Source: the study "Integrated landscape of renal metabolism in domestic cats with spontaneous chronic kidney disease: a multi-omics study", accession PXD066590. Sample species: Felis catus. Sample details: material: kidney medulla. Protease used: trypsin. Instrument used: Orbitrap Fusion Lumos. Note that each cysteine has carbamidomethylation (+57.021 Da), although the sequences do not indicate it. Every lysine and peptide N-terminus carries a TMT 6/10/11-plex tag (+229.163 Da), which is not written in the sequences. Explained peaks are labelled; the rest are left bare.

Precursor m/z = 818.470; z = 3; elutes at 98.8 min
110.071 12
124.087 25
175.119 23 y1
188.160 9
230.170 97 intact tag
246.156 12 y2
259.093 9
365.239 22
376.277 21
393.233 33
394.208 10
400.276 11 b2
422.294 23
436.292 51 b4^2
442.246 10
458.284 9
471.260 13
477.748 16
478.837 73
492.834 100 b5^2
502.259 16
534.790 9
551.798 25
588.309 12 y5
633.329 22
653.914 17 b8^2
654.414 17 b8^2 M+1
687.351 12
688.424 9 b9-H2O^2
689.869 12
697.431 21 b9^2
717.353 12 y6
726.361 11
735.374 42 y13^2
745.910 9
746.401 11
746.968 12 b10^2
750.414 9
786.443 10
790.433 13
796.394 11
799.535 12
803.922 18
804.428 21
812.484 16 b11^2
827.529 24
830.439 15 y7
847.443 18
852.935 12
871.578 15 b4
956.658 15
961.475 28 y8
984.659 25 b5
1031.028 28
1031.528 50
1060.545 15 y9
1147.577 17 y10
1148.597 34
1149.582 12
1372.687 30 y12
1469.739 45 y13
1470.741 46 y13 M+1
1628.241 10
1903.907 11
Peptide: GINKLPPQSVMIEEVNAR (almost certain)
Chemical formula: C102[13C]8H187N27[15N]2O31S
Calculated monoisotopic mass: 2452.3878 Da
Matched intensity: 49%
Backbone bonds with an ion: 12 of 17
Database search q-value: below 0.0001
Protein match: Dimethylaniline monooxygenase [N-oxide-forming] (FMO1, A0ABI7WAA9)
Taxon: Felis catus
Residues whose order the peaks leave open: G1-I2, N3-K4, P7-Q8, E14-N16